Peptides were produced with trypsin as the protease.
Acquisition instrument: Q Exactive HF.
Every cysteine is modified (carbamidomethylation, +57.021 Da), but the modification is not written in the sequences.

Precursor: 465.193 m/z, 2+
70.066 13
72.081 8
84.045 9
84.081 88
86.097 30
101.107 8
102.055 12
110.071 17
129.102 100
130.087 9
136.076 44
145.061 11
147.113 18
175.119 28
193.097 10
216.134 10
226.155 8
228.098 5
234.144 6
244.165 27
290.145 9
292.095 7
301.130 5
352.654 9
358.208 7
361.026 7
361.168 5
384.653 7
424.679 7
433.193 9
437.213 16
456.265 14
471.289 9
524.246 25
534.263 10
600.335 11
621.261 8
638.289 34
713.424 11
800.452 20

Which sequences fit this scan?
1. SGM(ox)NSFDR (confident)

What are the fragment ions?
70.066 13 n/a
72.081 8 n/a
84.045 9 n/a
84.081 88 n/a
86.097 30 n/a
101.107 8 n/a
102.055 12 n/a
110.071 17 n/a
129.102 100 n/a
130.087 9 n/a
136.076 44 n/a
145.061 11 b2
147.113 18 n/a
175.119 28 y1
193.097 10 n/a
216.134 10 n/a
226.155 8 n/a
228.098 5 b3-CH4SO
234.144 6 n/a
244.165 27 n/a
290.145 9 y2
292.095 7 b3
301.130 5 n/a
352.654 9 n/a
358.208 7 n/a
361.026 7 n/a
361.168 5 n/a
384.653 7 y6-NH3 2+
424.679 7 n/a
433.193 9 p-CH4SO 2+
437.213 16 y3
456.265 14 n/a
471.289 9 n/a
524.246 25 y4
534.263 10 n/a
600.335 11 n/a
621.261 8 y5-NH3
638.289 34 y5
713.424 11 n/a
800.452 20 n/a

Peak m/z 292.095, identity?
The ion at m/z 292.095 is b3, corresponding to the first 3 residues (SGM), charge 1+.

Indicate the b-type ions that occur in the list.
b2 and b3.

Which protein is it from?
Uncharacterized protein (100118531, A0A7M6UVR8), residues 565 to 572.